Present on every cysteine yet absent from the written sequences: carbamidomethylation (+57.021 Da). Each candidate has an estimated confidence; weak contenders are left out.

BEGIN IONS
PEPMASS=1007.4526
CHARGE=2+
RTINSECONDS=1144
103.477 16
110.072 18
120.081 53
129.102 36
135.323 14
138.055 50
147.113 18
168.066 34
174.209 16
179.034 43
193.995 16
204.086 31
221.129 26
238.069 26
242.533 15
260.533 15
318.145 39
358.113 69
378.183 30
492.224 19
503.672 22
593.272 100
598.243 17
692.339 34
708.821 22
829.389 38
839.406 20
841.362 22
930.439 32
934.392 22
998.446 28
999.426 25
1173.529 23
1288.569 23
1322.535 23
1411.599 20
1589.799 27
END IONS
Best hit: FSTFDKDQDTHVTNCAK
Estimated probability: 0.99
Modifications: only the fixed ones
Calculated mass: 2012.8898 Da
Precursor error: +0.4 ppm
Share of listed intensity explained: 53%
Bond coverage: 10 of 16
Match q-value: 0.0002
Organism: Salmo salar
Observed mass: 2012.891 Da
Fragment assignments: 110.072 Imm-H | 120.081 Imm-F | 129.102 y1-H2O | 147.113 y1 | 318.145 b3-H2O | 378.183 y3 | 492.224 y4 | 593.272 y5 | 598.243 b5 | 692.339 y6 | 708.821 y12 2+ | 829.389 y7 | 841.362 b7 | 930.439 y8 | 934.392 b16 2+ | 998.446 prec-H2O 2+ | 1173.529 y10 | 1288.569 y11

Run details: This one is from Salmo salar. Recorded for this sample: material: blood serum. The protease used was trypsin. Precursors were fragmented using HCD; instrument: Q Exactive.